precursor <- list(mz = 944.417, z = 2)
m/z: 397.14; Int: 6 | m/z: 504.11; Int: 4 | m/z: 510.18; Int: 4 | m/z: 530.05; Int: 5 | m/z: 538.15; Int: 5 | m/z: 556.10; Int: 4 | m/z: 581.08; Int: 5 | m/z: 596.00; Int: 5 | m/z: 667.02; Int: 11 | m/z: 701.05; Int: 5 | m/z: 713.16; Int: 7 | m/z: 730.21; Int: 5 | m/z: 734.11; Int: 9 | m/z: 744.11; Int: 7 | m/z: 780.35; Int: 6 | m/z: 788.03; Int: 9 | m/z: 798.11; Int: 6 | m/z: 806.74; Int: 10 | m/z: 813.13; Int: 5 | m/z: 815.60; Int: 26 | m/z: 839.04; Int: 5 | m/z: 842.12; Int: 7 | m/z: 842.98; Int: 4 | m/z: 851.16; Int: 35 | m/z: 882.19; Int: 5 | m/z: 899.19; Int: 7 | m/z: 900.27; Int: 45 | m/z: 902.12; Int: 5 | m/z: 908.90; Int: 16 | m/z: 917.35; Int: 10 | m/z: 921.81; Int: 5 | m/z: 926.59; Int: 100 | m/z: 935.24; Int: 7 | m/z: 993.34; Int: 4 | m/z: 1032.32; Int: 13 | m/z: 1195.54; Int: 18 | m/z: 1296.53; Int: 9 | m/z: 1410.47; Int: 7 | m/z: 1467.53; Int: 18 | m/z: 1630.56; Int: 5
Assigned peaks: 538.15 = y4; 734.11 = y12 2+; 806.74 = y13-H2O 2+; 815.60 = y13 2+; 851.16 = y14 2+; 900.27 = y7-NH3; 917.35 = y7; 935.24 = precursor-H2O 2+; 1032.32 = y8; 1195.54 = y9; 1296.53 = y10; 1410.47 = y11; 1467.53 = y12; 1630.56 = y13
Proposed sequence: SVAYGNTYDESYDYLK - 99%
Monoisotopic mass: 1886.8210 Da; Stretches of unproven order: S1-V2, E10-Y12, D13-K16

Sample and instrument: Digestion of the proteins employed trypsin. The measurements used Orbitrap Fusion Lumos as the mass spectrometer and CID for fragmentation. Fragment masses are of low resolution, good to about 0.5 m/z.